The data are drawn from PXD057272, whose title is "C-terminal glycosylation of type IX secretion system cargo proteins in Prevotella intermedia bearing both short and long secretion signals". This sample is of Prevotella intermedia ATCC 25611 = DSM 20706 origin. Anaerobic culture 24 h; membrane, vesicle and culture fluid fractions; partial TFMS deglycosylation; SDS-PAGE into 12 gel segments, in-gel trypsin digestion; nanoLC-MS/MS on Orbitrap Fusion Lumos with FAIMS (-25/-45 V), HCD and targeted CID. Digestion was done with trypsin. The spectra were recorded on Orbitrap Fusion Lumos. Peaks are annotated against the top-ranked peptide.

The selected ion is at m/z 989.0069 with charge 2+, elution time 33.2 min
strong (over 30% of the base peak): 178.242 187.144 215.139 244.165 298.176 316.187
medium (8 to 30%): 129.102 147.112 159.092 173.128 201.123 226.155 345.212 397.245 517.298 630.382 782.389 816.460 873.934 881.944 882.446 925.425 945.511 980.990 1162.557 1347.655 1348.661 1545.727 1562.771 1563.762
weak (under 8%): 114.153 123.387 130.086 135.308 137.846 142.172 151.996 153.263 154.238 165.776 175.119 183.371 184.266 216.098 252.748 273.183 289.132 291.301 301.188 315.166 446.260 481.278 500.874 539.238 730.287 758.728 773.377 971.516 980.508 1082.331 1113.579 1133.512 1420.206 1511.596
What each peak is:
* 147.112 = y1
* 244.165 = y2
* 345.212 = y3
* 446.260 = y4
* 517.298 = y5
* 630.382 = y6
* 816.460 = y7
* 945.511 = y8
* 1562.771 = y13
* 881.944 = y15^2
* 215.139 = b2
* 316.187 = b3
* 129.102 = y1-H2O
* 130.086 = y1-NH3
* 226.155 = y2-H2O
* 1545.727 = y13-NH3
* 773.377 = y13-NH3^2
* 298.176 = b3-H2O
* 397.245 = b4-H2O
* 187.144 = a2
* 173.128 = int(TV-CO)
* 201.123 = int(TV)
* 216.098 = int(NT)
* 289.132 = int(C[Carbamidomethyl]K)
* 315.166 = int(TVN)
* 159.092 = imm W
* 882.446 = y15^2 iso1
* 1563.762 = y13 iso1
Ranked matches:
#1 TITVNTNC[Carbamidomethyl]KEWIATTPK, firm, 99%
Theoretical neutral mass: 1976.0037 Da; Precursor error: -2.3 ppm; Intensity explained: 68%; Bond coverage: 11 of 16; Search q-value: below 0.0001; Neutral mass: 1975.999 Da; Residues whose order the peaks leave open: T1-I2, N5-K9